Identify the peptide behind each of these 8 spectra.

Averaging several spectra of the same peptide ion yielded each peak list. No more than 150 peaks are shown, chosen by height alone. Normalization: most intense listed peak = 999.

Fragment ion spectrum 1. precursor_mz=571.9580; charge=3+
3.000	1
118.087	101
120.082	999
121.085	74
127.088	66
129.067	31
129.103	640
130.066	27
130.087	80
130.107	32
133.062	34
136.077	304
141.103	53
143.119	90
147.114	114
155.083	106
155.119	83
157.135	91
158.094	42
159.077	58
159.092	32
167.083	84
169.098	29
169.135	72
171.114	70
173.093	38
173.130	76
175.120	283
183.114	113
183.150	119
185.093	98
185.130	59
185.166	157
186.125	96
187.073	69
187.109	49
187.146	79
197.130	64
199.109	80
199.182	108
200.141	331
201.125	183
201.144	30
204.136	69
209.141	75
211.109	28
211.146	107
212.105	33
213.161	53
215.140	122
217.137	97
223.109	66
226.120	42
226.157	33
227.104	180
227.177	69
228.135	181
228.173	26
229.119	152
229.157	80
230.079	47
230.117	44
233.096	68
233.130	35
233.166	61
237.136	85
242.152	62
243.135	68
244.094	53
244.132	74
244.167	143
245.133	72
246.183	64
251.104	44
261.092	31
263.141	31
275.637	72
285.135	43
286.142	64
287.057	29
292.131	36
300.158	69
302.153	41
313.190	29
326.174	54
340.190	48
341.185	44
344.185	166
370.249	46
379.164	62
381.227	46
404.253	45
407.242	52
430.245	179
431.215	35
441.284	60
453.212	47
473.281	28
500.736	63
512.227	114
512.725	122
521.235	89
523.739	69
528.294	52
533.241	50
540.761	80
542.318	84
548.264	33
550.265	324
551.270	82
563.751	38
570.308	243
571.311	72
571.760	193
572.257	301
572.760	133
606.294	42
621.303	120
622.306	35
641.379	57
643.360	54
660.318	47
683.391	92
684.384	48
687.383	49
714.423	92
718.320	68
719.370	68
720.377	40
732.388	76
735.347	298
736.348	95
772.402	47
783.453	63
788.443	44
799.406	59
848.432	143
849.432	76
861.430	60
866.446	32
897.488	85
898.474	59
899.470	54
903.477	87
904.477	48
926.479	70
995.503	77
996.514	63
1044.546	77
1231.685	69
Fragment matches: y1+ = 175.120 | y3+ = 453.212 | y4+ = 550.265 | y4++ = 275.637 | y5+ = 621.303 | y6+ = 735.347 | y7+ = 848.432 | y8+ = 995.503 | b2+ = 228.135 | b5+ = 606.294 | b7+ = 866.446 | y1-NH3+ = 158.094 | y4-NH3+ = 533.241 | y5-H2O++ = 302.153 | y6-NH3+ = 718.320 | b2-NH3+ = 211.109 | a2+ = 200.141 | internal SYQ = 379.164 | imm F = 120.082 | imm Y = 136.077 | imm F isotope = 121.085 | a2+ isotope = 201.144 | y4+ isotope = 551.270 | y5+ isotope = 622.306 | y6+ isotope = 736.348 | y7+ isotope = 849.432 | y8+ isotope = 996.514
Suggested sequence: NISYQLFINAPYDR (very strong, 99%)

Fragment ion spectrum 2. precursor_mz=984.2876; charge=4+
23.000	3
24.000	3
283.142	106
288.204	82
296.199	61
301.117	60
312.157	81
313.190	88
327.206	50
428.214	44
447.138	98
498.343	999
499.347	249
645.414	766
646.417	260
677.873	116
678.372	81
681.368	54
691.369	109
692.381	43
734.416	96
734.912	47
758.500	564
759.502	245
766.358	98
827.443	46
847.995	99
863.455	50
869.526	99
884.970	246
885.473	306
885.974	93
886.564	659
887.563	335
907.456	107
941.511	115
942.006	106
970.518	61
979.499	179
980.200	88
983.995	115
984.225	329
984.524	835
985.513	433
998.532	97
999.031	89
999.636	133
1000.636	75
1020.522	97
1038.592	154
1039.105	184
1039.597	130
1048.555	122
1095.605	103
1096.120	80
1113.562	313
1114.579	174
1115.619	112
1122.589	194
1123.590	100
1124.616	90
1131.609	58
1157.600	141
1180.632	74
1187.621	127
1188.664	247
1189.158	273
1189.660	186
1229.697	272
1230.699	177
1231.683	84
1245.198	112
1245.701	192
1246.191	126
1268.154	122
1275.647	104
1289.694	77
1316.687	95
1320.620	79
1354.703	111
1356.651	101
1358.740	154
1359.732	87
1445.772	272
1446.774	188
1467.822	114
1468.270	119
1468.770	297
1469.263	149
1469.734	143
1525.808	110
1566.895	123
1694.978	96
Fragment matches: y2+ = 288.204 | y4+ = 498.343 | y5+ = 645.414 | y6+ = 758.500 | y7+ = 886.564 | y8+ = 999.636 | y10+ = 1229.697 | y11+ = 1358.740 | y12+ = 1445.772 | b9+ = 998.532 | b10+ = 1113.562 | b12++ = 677.873 | b13+ = 1467.822 | b13++ = 734.416 | b14+ = 1566.895 | b15+ = 1694.978 | b15++ = 847.995 | b19++ = 1038.592 | b20++ = 1095.605 | b22++ = 1188.664 | b23++ = 1245.198 | b27++ = 1468.270 | y7-NH3+ = 869.526 | y17-H2O++ = 970.518 | b21-NH3++ = 1115.619 | internal PNA = 283.142 | internal NGE = 301.117 | internal SEDD = 447.138 | y4+ isotope = 499.347 | y5+ isotope = 646.417 | b12++ isotope = 678.372 | b13++ isotope = 734.912 | y6+ isotope = 759.502 | y7+ isotope = 887.563 | y8+ isotope = 1000.636 | b19++ isotope = 1039.105 | b19++ 2nd isotope = 1039.597 | b20++ isotope = 1096.120 | b10+ isotope = 1114.579 | b22++ isotope = 1189.158 | b22++ 2nd isotope = 1189.660 | y10+ isotope = 1230.699 | y10+ 2nd isotope = 1231.683 | b23++ isotope = 1245.701 | b23++ 2nd isotope = 1246.191 | y11+ isotope = 1359.732 | y12+ isotope = 1446.774 | b27++ isotope = 1468.770 | b27++ 2nd isotope = 1469.263
Suggested sequence: NISDDLRALDKLIVKPNAVNGELSEDDIQLFPLLR (very strong, 99%)

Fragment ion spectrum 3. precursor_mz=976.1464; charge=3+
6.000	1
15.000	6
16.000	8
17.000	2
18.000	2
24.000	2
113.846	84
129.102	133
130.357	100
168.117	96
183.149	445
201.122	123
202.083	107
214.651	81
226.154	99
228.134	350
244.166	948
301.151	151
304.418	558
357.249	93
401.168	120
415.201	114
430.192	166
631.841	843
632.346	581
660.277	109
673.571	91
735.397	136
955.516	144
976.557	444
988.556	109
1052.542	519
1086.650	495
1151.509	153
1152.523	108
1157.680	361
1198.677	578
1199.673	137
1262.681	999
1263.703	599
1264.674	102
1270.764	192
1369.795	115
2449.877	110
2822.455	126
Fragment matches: y2+ = 244.166 | y3+ = 357.249 | y6+ = 735.397 | y9+ = 1052.542 | y11+ = 1262.681 | y11++ = 631.841 | b2+ = 202.083 | b3+ = 301.151 | b4+ = 430.192 | b10+ = 1151.509 | y1-H2O+ = 129.102 | y2-H2O+ = 226.154 | y9-CH4SO+ = 988.556 | y11-CH4SO+ = 1198.677 | internal IS = 201.122 | internal NL = 228.134 | internal EGVD = 401.168 | internal PLGM[Oxidation] = 415.201 | y11++ isotope = 632.346 | b10+ isotope = 1152.523 | y11-CH4SO+ isotope = 1199.673 | y11+ isotope = 1263.703
Suggested sequence: NSVETM[Oxidation]M[Oxidation]VNLEGVDIPLGM[Oxidation]ISQYLPK (strong, 90%)

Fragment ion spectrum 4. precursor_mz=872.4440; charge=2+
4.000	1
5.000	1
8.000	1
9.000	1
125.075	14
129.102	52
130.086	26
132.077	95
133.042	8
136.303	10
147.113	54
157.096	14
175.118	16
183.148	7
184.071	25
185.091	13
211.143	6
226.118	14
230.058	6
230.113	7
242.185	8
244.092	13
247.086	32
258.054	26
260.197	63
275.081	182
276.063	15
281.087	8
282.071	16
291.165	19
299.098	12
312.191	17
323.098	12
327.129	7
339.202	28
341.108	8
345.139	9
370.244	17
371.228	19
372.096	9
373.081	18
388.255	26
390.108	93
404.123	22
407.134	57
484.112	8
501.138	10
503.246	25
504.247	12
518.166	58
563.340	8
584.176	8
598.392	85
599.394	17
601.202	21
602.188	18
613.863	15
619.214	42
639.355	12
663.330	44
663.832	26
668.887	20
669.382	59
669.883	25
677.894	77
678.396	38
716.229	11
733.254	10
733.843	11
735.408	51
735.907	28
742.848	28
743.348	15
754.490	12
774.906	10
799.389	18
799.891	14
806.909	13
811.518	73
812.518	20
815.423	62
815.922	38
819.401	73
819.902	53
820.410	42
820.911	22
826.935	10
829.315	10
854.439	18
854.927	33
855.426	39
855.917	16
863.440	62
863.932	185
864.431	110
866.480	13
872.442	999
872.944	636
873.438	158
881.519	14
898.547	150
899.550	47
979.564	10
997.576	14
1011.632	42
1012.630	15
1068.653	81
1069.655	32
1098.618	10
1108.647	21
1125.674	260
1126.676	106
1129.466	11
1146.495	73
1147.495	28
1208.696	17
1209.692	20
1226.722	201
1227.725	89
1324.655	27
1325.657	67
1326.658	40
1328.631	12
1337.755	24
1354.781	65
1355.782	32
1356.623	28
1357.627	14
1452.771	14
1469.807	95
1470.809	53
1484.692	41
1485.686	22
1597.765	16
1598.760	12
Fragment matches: y1+ = 147.113 | y2+ = 260.197 | y3+ = 388.255 | y5+ = 598.392 | y6+ = 754.490 | y7+ = 811.518 | y8+ = 898.547 | y9+ = 1011.632 | y10+ = 1068.653 | y11+ = 1125.674 | y11++ = 563.340 | y12+ = 1226.722 | y12++ = 613.863 | y13+ = 1354.781 | y13++ = 677.894 | y14+ = 1469.807 | y14++ = 735.408 | y15++ = 815.423 | b2+ = 275.081 | b3+ = 390.108 | b4+ = 518.166 | b5+ = 619.214 | b7+ = 733.254 | b11+ = 1146.495 | b13+ = 1356.623 | b14+ = 1484.692 | b14++ = 742.848 | b15+ = 1597.765 | b15++ = 799.389 | y1-H2O+ = 129.102 | y1-NH3+ = 130.086 | y2-H2O+ = 242.185 | y3-H2O+ = 370.244 | y3-NH3+ = 371.228 | y8-NH3+ = 881.519 | y11-NH3+ = 1108.647 | y12-NH3+ = 1209.692 | y13-NH3+ = 1337.755 | y13-H2O++ = 668.887 | y13-NH3++ = 669.382 | y14-NH3+ = 1452.771 | y15-NH3++ = 806.909 | b2-NH3+ = 258.054 | b3-H2O+ = 372.096 | b3-NH3+ = 373.081 | b4-NH3+ = 501.138 | b5-H2O+ = 601.202 | b5-NH3+ = 602.188 | b7-NH3+ = 716.229 | b8-NH3+ = 829.315 | b11-NH3+ = 1129.466 | b14-H2O++ = 733.843 | a2+ = 247.086 | a13+ = 1328.631 | parent-H2O++ = 863.440 | parent-NH3++ = 863.932 | parent++ = 872.442 | internal PL-CO = 183.148 | internal PL = 211.143 | internal QT = 230.113 | internal DQ = 244.092 | internal C[Carbamidomethyl]D = 276.063 | internal DQT-H2O = 327.129 | internal PLQ = 339.202 | internal DQT = 345.139 | internal C[Carbamidomethyl]DQ = 404.123 | imm C(cam) = 133.042 | y5+ isotope = 599.394 | y13-NH3++ isotope = 669.883 | y13++ isotope = 678.396 | y14++ isotope = 735.907 | b14++ isotope = 743.348 | b15++ isotope = 799.891 | y7+ isotope = 812.518 | y15++ isotope = 815.922 | parent-NH3++ isotope = 864.431 | parent++ isotope = 872.944 | parent++ 2nd isotope = 873.438 | y8+ isotope = 899.550 | y9+ isotope = 1012.630 | y10+ isotope = 1069.655 | y11+ isotope = 1126.676 | b11+ isotope = 1147.495 | y12+ isotope = 1227.725 | y13+ isotope = 1355.782 | b13+ isotope = 1357.627 | y14+ isotope = 1470.809 | b14+ isotope = 1485.686 | b15+ isotope = 1598.760
Suggested sequence: NC[Carbamidomethyl]DQTGGLSGRPLQLK (very strong, 99%)

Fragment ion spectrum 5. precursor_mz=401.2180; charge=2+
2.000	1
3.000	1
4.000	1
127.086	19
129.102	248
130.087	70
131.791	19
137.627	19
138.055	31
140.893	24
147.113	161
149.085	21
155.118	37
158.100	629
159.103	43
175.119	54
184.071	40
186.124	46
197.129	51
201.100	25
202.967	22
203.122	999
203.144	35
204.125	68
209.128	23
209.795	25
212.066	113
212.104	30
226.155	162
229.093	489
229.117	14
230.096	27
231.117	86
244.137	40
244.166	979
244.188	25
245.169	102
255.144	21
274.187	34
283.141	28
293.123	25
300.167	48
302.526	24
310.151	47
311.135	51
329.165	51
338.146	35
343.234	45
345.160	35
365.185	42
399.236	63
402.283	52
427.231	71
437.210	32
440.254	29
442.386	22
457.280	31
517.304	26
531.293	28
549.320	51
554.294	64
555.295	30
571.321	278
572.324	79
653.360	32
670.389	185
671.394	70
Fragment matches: y1+ = 147.113 | y2+ = 244.166 | y3+ = 343.234 | y4+ = 457.280 | y5+ = 571.321 | y6+ = 670.389 | b2+ = 231.117 | b3+ = 345.160 | y1-H2O+ = 129.102 | y1-NH3+ = 130.087 | y2-H2O+ = 226.155 | y4-NH3+ = 440.254 | y5-NH3+ = 554.294 | y6-NH3+ = 653.360 | a2+ = 203.122 | internal VP = 197.129 | internal NN-CO = 201.100 | internal NN = 229.093 | internal VNNV = 427.231 | a2+ isotope = 204.125 | internal NN isotope = 230.096 | y2+ isotope = 245.169 | y5-NH3+ isotope = 555.295 | y5+ isotope = 572.324 | y6+ isotope = 671.394
Suggested sequence: MVNNVPK (very strong, 99%)

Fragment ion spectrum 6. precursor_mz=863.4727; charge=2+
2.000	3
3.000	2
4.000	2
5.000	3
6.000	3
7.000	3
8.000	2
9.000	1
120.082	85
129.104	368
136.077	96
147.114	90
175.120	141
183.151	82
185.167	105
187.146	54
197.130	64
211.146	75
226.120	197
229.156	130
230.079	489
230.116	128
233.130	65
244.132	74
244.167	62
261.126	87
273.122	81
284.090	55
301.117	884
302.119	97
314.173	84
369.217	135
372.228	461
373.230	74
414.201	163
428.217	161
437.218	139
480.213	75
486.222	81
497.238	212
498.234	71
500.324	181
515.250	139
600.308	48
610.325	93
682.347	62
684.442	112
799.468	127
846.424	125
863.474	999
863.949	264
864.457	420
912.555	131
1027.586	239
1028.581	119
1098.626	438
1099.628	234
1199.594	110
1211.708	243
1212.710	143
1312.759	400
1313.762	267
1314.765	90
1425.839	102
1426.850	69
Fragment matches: y1+ = 147.114 | y3+ = 372.228 | y4+ = 500.324 | y6+ = 684.442 | y7+ = 799.468 | y8+ = 912.555 | y9+ = 1027.586 | y10+ = 1098.626 | y11+ = 1211.708 | y12+ = 1312.759 | y13+ = 1425.839 | b2+ = 230.079 | b3+ = 301.117 | b4+ = 414.201 | b5+ = 515.250 | y1-H2O+ = 129.104 | b3-NH3+ = 284.090 | b5-H2O+ = 497.238 | b6-H2O+ = 610.325 | b7-NH3+ = 682.347 | a3+ = 273.122 | parent++ = 863.474 | internal PQ = 226.120 | b3+ isotope = 302.119 | y3+ isotope = 373.230 | b5-H2O+ isotope = 498.234 | y9+ isotope = 1028.581 | y10+ isotope = 1099.628 | y11+ isotope = 1212.710 | y12+ isotope = 1313.762 | y12+ 2nd isotope = 1314.765 | y13+ isotope = 1426.850
Suggested sequence: NDALTLADIDALKPQK (very strong, 99%)

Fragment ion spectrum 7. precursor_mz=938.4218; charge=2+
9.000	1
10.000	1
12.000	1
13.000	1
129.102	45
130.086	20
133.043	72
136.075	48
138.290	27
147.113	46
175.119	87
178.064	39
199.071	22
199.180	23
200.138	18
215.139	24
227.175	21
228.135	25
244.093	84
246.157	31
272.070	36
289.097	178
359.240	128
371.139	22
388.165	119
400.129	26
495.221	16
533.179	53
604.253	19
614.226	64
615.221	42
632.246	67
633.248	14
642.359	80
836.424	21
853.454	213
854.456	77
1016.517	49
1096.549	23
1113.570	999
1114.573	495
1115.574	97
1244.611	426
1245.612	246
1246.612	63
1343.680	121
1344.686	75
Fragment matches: y1+ = 175.119 | y2+ = 246.157 | y3+ = 359.240 | y6+ = 642.359 | y8+ = 853.454 | y9+ = 1016.517 | y10+ = 1113.570 | y11+ = 1244.611 | y12+ = 1343.680 | y8-NH3+ = 836.424 | y10-NH3+ = 1096.549 | b5-H2O+ = 614.226 | internal QV-CO = 200.138 | internal QV = 228.135 | internal C[Carbamidomethyl]Q = 289.097 | internal C[Carbamidomethyl]QV = 388.165 | internal PNPAD = 495.221 | imm C(cam) = 133.043 | imm Y = 136.075 | b5-H2O+ isotope = 615.221 | y8+ isotope = 854.456 | y10+ isotope = 1114.573 | y10+ 2nd isotope = 1115.574 | y11+ isotope = 1245.612 | y11+ 2nd isotope = 1246.612 | y12+ isotope = 1344.686
Suggested sequence: N[Deamidated]EC[Carbamidomethyl]QVMPYPNPADIAR (strong, 95%)

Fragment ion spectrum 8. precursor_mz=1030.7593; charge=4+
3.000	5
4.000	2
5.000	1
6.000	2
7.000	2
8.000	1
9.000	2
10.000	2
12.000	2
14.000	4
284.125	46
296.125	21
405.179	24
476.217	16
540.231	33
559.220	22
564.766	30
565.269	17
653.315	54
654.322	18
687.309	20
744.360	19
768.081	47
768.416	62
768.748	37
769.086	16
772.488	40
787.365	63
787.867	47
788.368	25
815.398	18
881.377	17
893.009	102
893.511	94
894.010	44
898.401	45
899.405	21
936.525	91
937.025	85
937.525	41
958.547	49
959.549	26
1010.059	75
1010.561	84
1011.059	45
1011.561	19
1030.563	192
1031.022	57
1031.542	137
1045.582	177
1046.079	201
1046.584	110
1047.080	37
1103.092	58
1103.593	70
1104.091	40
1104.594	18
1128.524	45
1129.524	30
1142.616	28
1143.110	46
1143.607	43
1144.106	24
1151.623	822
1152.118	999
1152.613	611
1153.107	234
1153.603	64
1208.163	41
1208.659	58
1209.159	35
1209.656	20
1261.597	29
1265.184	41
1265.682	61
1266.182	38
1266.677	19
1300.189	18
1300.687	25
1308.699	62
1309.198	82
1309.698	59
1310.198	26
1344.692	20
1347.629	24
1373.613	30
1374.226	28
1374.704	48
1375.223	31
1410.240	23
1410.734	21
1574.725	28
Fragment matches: y6+ = 772.488 | y8+ = 958.547 | y15++ = 893.009 | y16++ = 936.525 | y17++ = 1010.059 | y18++ = 1045.582 | y19++ = 1103.092 | y20++ = 1151.623 | y20+++ = 768.081 | y21++ = 1208.163 | y22++ = 1265.184 | y23++ = 1308.699 | y24++ = 1374.226 | b5+ = 559.220 | b8+ = 898.401 | b12+ = 1373.613 | y20-H2O++ = 1142.616 | y20-NH3++ = 1143.110 | y23-NH3++ = 1300.189 | b8-NH3+ = 881.377 | internal PDA = 284.125 | internal FEQ = 405.179 | internal FEQA = 476.217 | internal PESPE = 540.231 | internal PESPEI = 653.315 | internal PEIFEQ = 744.360 | internal PESPEI isotope = 654.322 | y20+++ isotope = 768.416 | y20+++ 2nd isotope = 768.748 | y20+++ 3rd isotope = 769.086 | y15++ isotope = 893.511 | y15++ 2nd isotope = 894.010 | b8+ isotope = 899.405 | y16++ isotope = 937.025 | y16++ 2nd isotope = 937.525 | y8+ isotope = 959.549 | y17++ isotope = 1010.561 | y17++ 2nd isotope = 1011.059 | y17++ 3rd isotope = 1011.561 | y18++ isotope = 1046.079 | y18++ 2nd isotope = 1046.584 | y18++ 3rd isotope = 1047.080 | y19++ isotope = 1103.593 | y19++ 2nd isotope = 1104.091 | y19++ 3rd isotope = 1104.594 | y20-NH3++ isotope = 1143.607 | y20-NH3++ 2nd isotope = 1144.106 | y20++ isotope = 1152.118 | y20++ 2nd isotope = 1152.613 | y20++ 3rd isotope = 1153.107 | y21++ isotope = 1208.659 | y21++ 2nd isotope = 1209.159 | y21++ 3rd isotope = 1209.656 | y22++ isotope = 1265.682 | y22++ 2nd isotope = 1266.182 | y22++ 3rd isotope = 1266.677 | y23-NH3++ isotope = 1300.687 | y23++ isotope = 1309.198 | y23++ 2nd isotope = 1309.698 | y23++ 3rd isotope = 1310.198
Suggested sequence: NMPESPEIFEQAMSNLPDAFSPQLLFLDADRNTLIR (strong, 90%)

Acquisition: The sample originates from Escherichia coli. Fragmentation was carried out by HCD.